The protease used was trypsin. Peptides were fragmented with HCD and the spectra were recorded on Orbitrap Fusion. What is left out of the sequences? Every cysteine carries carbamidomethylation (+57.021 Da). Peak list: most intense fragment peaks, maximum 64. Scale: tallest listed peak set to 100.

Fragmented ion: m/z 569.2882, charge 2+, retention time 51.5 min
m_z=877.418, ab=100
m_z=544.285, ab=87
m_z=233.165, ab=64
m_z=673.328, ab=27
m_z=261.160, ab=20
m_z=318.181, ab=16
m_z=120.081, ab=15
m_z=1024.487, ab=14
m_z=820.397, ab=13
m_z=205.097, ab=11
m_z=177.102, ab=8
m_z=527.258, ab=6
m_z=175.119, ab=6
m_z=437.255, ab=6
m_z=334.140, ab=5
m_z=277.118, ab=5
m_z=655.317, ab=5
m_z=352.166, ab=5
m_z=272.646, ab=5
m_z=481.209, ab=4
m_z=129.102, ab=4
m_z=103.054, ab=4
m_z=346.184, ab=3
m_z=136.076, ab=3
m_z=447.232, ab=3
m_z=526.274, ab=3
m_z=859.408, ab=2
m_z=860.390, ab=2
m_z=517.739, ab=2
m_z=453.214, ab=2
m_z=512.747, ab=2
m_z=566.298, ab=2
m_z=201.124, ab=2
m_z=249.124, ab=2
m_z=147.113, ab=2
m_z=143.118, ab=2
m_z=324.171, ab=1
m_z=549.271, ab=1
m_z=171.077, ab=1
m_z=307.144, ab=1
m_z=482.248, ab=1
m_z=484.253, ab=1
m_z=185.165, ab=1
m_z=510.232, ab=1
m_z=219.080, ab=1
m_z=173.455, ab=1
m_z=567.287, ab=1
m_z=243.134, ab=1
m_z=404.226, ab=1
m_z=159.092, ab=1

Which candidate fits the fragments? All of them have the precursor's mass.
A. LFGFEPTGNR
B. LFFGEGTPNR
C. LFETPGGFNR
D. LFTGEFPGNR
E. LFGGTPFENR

Select A (LFGFEPTGNR). b and y ion matches: 12 for A, 8 for B, 6 for C, 6 for D and 7 for E.

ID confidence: firm, 99%
Ions assigned:
877.418 y8
544.285 y5
233.165 a2
673.328 y6
261.160 b2
318.181 b3
120.081 imm F
1024.487 y9
820.397 y7
205.097 internal FG
177.102 internal FG-CO
527.258 y5-NH3
175.119 y1
334.140 internal GFE
277.118 internal FE
655.317 y6-H2O
352.166 internal FGF
272.646 y5(2+)
481.209 internal FGFE
346.184 y3
447.232 y4
526.274 y5-H2O
859.408 y8-H2O
860.390 y8-NH3
512.747 y9(2+)
249.124 internal FE-CO